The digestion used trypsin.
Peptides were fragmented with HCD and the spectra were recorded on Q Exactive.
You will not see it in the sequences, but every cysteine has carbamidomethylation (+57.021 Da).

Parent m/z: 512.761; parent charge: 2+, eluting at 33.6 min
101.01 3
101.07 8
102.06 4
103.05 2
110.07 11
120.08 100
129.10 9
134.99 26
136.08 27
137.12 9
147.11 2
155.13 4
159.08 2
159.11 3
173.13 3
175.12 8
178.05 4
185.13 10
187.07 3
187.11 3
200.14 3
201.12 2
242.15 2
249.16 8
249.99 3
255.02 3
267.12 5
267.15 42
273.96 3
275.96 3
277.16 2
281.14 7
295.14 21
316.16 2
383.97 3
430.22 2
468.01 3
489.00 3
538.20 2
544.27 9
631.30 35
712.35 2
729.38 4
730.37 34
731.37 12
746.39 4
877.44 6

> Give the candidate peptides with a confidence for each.
* FFVSSSQGR(+10.01) [0.99]

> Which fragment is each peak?
immonium Q	101.07
immonium F	120.08
internal VS-CO	159.11
y1	185.13
internal VS	187.11
y2	242.15
a2	267.15
b2	295.14
y6(2+)	316.16
y8-H2O(2+)	430.22
y5	544.27
y6	631.30
y7-H2O	712.35
y7	730.37
y8	877.44

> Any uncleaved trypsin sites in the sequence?
The peptide contains none.